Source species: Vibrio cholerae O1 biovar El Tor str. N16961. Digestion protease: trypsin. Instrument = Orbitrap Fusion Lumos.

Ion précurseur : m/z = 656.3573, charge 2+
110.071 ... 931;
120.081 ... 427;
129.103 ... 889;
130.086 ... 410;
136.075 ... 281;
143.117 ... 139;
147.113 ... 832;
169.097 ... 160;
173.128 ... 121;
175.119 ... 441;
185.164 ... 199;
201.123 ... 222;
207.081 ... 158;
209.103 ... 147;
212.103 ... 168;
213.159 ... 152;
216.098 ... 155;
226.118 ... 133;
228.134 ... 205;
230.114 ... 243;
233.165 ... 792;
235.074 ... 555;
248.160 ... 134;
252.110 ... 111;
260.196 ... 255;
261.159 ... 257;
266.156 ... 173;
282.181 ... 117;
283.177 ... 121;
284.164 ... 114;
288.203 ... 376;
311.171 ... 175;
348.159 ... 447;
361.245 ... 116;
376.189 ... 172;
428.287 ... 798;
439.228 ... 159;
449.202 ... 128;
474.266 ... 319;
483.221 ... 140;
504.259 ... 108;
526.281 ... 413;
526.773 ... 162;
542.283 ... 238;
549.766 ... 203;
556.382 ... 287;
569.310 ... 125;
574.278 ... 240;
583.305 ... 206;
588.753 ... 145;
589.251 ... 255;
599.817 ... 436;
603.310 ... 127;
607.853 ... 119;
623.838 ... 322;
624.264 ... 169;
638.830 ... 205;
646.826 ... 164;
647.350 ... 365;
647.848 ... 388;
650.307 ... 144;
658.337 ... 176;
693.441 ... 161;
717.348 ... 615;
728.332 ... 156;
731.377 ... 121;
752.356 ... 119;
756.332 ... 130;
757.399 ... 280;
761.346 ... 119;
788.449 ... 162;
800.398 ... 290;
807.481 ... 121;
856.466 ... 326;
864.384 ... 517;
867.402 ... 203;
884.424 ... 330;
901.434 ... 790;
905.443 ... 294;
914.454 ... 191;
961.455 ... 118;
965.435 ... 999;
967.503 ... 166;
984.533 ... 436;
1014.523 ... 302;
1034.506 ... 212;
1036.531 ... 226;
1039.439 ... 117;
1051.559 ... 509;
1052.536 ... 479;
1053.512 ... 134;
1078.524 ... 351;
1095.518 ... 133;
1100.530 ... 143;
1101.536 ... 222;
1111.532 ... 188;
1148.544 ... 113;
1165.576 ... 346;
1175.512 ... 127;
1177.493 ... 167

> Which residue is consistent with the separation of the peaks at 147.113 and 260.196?
Observed difference: 113.083. Matching residue: leucine or isoleucine (L/I). Residue mass: 113.084.

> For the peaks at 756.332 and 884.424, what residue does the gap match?
A residue mass of 128.095, that of lysine (K), matches the observed gap of 128.092.

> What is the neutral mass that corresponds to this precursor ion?
By the relation M = (m/z − 1.00728) × 2, M is 1310.700 Da.

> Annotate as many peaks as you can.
[(147.113, "y(1) +K"), (260.196, "y(2) +I"), (428.287, "y(4) +PA"), (556.382, "y(5) +K"), (693.441, "y(6) +H"), (807.481, "y(7) +N"), (1051.559, "y(9) +DE"), (526.281, "y(9)++"), (599.817, "y(10)++ +F"), (261.159, "b(2) +LF"), (376.189, "b(3) +D"), (756.332, "b(6) +ENH"), (884.424, "b(7) +K"), (583.305, "b(10)++ +PAI"), (129.103, "y(1)-H2O"), (130.086, "y(1)-NH3"), (867.402, "b(7)-NH3"), (1034.506, "b(9)-H2O"), (233.165, "a(2)"), (728.332, "a(6)"), (647.350, "precursor-H2O++"), (647.848, "precursor-NH3++"), (282.181, "PAI internal"), (110.071, "immonium H"), (120.081, "immonium F")]

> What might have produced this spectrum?
LFDENHKPAIK, probability 99%

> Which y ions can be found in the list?
y1, y2, y4, y5, y6, y7, y9 and y10.

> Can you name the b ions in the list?
b2, b3, b6, b7 and b10.